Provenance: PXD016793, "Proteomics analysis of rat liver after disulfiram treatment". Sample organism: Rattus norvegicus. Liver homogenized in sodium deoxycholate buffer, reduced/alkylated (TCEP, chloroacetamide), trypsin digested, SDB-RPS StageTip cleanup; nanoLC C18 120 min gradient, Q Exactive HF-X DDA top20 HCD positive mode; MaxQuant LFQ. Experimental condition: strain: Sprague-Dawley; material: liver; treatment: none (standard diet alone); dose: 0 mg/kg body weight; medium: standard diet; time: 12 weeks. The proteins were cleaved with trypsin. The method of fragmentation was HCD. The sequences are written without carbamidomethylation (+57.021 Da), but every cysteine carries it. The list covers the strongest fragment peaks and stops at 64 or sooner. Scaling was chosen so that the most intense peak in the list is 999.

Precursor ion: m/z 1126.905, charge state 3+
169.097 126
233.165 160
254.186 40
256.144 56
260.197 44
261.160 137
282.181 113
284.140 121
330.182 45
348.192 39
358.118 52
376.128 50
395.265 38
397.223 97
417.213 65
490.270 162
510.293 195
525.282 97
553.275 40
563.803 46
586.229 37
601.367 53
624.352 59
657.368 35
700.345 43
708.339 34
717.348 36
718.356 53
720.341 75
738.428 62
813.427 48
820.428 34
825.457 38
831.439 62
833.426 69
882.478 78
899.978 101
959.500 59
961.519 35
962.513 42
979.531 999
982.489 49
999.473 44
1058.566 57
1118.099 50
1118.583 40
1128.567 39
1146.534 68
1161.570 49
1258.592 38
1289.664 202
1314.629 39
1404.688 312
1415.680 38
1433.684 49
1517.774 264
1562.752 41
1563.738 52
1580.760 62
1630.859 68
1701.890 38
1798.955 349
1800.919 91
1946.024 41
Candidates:
- LFSSPWLQVCNTFPAIIDYFPGSHNQVLK (confidence 0.99)
Molecular formula: C159H232N38O42S | Calculated mass: 3377.6907 Da | Intensity explained: 85% | Cleavages seen: 20 of 28 | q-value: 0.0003 | Protein match: Cytochrome P450 2C11 (Cyp2c11, P08683) | Order taken from the database: L1-F2, S4-W6, C10-T12, N25-V27, L28-K29
Peak identities: 169.097 int. PA | 233.165 a2 | 256.144 int. PW-28 | 260.197 y2 | 261.160 b2 | 282.181 int. PAI | 284.140 int. PW | 330.182 b3-18 | 348.192 b3 | 358.118 int. CNT-18 | 376.128 int. CNT | 395.265 int. PAII | 397.223 int. PWL | 417.213 b4-18 | 490.270 y9^2+ | 510.293 int. PAIID | 525.282 int. PWLQ | 563.803 y10^2+ | 601.367 y5 | 624.352 int. PWLQV | 700.345 b6-18 | 718.356 b6 | 738.428 y6 | 813.427 b7-18 | 825.457 y7 | 831.439 b7 | 882.478 y8 | 899.978 y16^2+ | 959.500 b8 | 961.519 y9-18 | 962.513 y9-17 | 979.531 y9 | 1058.566 b9 | 1289.664 y11 | 1314.629 b11-18 | 1404.688 y12 | 1415.680 b12-18 | 1433.684 b12 | 1517.774 y13 | 1562.752 b13-18 | 1563.738 b13-17 | 1580.760 b13 | 1630.859 y14 | 1701.890 y15 | 1798.955 y16 | 1946.024 y17